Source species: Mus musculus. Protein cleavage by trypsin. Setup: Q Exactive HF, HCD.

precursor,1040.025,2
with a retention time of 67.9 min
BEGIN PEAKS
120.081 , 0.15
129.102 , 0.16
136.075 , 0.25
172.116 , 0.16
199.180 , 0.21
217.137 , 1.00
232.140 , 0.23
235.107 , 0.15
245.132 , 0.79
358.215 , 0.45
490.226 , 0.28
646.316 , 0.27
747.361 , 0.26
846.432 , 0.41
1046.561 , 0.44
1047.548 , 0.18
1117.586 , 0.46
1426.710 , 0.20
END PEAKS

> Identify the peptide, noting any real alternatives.
MILLDDNFASIVTGVEEGR
ID confidence: confident

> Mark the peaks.
  120.081 imm. F
  217.137 a2
  232.140 y2
  245.132 b2
  358.215 b3
  490.226 y4
  646.316 y6
  747.361 y7
  846.432 y8
  1117.586 y11